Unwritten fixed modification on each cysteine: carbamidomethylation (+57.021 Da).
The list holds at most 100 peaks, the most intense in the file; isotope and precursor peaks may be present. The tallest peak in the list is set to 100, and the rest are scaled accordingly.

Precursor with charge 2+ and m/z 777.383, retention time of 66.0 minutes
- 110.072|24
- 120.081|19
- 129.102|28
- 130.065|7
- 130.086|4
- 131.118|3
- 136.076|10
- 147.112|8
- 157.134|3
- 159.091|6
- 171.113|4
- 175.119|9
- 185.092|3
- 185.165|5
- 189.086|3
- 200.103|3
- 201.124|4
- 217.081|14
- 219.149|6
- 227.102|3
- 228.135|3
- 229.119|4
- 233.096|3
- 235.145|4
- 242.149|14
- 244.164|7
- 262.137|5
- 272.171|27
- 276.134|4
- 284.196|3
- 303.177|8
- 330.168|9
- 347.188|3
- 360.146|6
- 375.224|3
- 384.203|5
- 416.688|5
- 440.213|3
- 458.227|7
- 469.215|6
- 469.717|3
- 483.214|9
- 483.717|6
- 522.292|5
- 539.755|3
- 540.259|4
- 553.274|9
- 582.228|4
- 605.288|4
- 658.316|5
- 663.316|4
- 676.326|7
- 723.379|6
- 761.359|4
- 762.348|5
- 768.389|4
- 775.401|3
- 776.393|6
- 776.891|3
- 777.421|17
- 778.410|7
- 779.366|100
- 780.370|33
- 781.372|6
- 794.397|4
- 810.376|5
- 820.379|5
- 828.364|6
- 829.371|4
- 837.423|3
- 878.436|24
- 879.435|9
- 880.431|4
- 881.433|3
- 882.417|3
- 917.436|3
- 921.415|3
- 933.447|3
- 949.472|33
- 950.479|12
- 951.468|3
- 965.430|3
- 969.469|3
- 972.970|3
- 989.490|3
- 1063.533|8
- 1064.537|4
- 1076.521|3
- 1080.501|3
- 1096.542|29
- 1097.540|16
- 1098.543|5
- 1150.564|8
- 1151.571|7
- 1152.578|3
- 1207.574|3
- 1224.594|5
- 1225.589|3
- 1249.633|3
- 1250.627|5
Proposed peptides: {"TDLQFAVPEGTYGR": 0.99}
Formula: C69H104N18O23
Monoisotopic mass: 1552.7522 Da
Intensity explained: 55%
Bonds covered: 8 of 13
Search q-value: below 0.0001
Taxon: Nasonia vitripennis
Precursor neutral mass: 1552.751 Da
Order taken from the database: T1-D2, P8-E9, G10-G13
Annotated peaks:
120.08 immonium F
136.08 immonium Y
171.11 internal AV
175.12 y1
189.09 a2
201.12 internal DL-CO
217.08 b2
227.10 internal PE
229.12 internal DL
242.15 internal LQ
276.13 internal QF
330.17 b3
440.21 b4-H2O
458.23 b4
540.26 y10-NH3 2+
553.27 y5
605.29 b5
658.32 b6-H2O
676.33 b6
761.36 y7-H2O
762.35 y7-NH3
768.39 prec-H2O 2+
775.40 b7
779.37 y7
780.37 y7 13C
781.37 y7 13C2
878.44 y8
879.44 y8 13C
880.43 y8 13C2
881.43 y8 13C3
949.47 y9
950.48 y9 13C
1096.54 y10
1097.54 y10 13C
1098.54 y10 13C2
1207.57 y11-NH3
1224.59 y11
1225.59 y11 13C

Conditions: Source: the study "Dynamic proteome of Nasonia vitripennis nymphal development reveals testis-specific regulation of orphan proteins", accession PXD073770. This sample is of Nasonia vitripennis origin. The peptides result from digestion with trypsin. Spectrometer: Q Exactive HF.